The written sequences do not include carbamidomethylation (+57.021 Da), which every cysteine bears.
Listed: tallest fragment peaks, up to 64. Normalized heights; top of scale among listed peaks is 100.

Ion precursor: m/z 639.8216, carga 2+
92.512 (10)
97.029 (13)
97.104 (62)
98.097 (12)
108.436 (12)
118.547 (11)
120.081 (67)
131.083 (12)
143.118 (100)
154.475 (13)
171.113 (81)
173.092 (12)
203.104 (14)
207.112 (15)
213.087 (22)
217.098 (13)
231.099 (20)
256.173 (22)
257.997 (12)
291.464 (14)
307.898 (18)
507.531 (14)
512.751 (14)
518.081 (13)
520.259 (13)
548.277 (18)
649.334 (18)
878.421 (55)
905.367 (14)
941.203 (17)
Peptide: VATETQTYETK[+8.0142] (99%)
PTMs: a heavy SILAC label on K11
Elemental formula: C48[13C]6H87N11[15N]2O22
Intensity explained: 42%
Bond coverage: 5 of 10
Precursor neutral mass: 1277.629 Da
Stretches of unproven order: V1-A2, T3-E4, T5-Q6, Y8-E9, T10-K11
Labelled peaks: 143.118 is a_2, 171.113 is b_2, 878.421 is y_7, 256.173 is y_2, 649.334 is y_5, 548.277 is y_4, 173.092 is int. AT

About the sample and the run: The protease used was trypsin. Note that the data were acquired on Q Exactive Plus with HCD fragmentation.